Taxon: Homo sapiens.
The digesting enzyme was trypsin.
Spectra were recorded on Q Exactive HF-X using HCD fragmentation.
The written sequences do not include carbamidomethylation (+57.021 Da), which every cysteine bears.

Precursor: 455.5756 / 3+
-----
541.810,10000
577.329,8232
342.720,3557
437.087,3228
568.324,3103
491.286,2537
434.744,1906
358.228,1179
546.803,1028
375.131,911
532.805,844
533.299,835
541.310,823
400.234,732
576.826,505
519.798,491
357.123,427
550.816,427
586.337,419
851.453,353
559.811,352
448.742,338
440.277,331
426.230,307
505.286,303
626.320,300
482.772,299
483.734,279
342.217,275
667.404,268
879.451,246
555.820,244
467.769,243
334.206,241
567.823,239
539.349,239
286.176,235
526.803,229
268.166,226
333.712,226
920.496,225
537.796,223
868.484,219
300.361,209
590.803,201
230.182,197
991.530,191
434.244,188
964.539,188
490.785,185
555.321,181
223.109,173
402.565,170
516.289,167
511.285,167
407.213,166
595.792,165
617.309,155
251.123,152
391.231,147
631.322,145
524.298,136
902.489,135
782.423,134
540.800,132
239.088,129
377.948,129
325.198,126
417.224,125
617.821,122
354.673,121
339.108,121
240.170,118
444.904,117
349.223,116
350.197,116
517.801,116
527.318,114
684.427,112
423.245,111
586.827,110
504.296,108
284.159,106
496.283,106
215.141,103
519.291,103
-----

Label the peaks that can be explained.
internal-TL (215.141) | b3-H2O (268.166) | b3 (286.176) | y5-NH3++ (334.206) | y5++ (342.720) | y6-H2O++ (391.231) | y6++ (400.234) | y7-H3PO4++ (434.744) | y3-NH3 (440.277) | y7++ (483.734) | y8-H3PO4++ (491.286) | y4-NH3 (539.349) | y9-H3PO4++ (541.810) | y10-H3PO4++ (577.329) | y9++ (590.803) | y10-H2O++ (617.309) | y10++ (626.320) | y5-NH3 (667.404) | y5 (684.427) | y7-H3PO4 (868.484)

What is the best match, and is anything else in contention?
LATLS[Phospho]DQVNR[Label:13C(6)]R[Label:13C(6)]
Match probability: 0.99

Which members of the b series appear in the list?
b3.

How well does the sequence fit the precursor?
Theory gives m/z 455.5743; the error is then +2.8 ppm.

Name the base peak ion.
It is y9-H3PO4++ at m/z 541.810: the last 9 residues (TLSDQVNRR), charge 2+ after loss of phosphoric acid.

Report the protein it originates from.
Unconventional myosin-XVIIIa (MYO18A, Q92614), residues 1636 to 1646.